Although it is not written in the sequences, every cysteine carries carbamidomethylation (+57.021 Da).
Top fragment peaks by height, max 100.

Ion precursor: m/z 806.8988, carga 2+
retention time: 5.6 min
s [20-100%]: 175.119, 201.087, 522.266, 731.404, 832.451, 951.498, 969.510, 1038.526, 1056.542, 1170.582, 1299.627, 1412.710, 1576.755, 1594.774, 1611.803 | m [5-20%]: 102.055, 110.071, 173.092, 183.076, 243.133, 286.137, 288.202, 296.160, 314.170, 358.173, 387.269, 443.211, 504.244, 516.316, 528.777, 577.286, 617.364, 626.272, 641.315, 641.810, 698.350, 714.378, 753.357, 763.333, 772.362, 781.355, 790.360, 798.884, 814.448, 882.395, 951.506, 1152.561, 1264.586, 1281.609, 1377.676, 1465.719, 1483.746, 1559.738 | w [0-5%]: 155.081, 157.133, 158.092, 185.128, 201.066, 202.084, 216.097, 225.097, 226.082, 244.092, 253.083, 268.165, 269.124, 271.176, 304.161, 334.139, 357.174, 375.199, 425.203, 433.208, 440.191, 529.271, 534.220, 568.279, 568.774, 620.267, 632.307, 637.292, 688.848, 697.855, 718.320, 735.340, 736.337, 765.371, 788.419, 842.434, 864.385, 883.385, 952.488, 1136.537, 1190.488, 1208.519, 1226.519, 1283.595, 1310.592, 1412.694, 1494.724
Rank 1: EALENSHTNTEVLR
Confidence in the match: 99%
Could also be: none found
PTMs: none | Molecular formula: C66H109N21O26 | Calculated monoisotopic mass: 1611.7853 Da
Interpreted peaks: 832.45 -> y7, 969.51 -> y8, 1170.58 -> y10, 175.12 -> y1, 1056.54 -> y9, 1299.63 -> y11, 201.09 -> b2, 731.40 -> y6, 1412.71 -> y12, 1038.53 -> y9-H2O, 951.50 -> y8-H2O, 387.27 -> y3, 641.81 -> y11-NH3(2+), 173.09 -> a2, 314.17 -> b3, 1483.75 -> y13, 617.36 -> y5, 243.13 -> internal LE, 183.08 -> b2-H2O, 1281.61 -> y11-H2O, 641.32 -> y11-H2O(2+), 296.16 -> b3-H2O, 110.07 -> imm. H, 288.20 -> y2, 443.21 -> b4, 516.32 -> y4, 698.35 -> y12-NH3(2+), 626.27 -> b6-H2O, 763.33 -> b7-H2O, 528.78 -> y9(2+), 814.45 -> y7-H2O, 714.38 -> y6-NH3, 102.06 -> a1, 577.29 -> y10-NH3(2+), 882.40 -> b8, 271.18 -> y2-NH3, 357.17 -> internal LEN, 1208.52 -> b11-H2O, 225.10 -> internal SH, 158.09 -> y1-NH3, 952.49 -> y8-NH3, 697.86 -> y12-H2O(2+), 244.09 -> internal EN, 226.08 -> internal EN-H2O, 1226.52 -> b11, 864.39 -> b8-H2O, 185.13 -> internal AL, 157.13 -> internal AL-CO, 440.19 -> internal NSHT, 216.10 -> internal TN, 425.20 -> b4-H2O

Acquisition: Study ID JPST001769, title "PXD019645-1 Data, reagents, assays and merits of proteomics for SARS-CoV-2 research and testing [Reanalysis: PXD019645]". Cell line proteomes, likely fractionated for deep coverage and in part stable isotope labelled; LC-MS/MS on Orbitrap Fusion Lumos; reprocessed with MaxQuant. Proteolysis: trypsin. Source instrument: Orbitrap Fusion Lumos.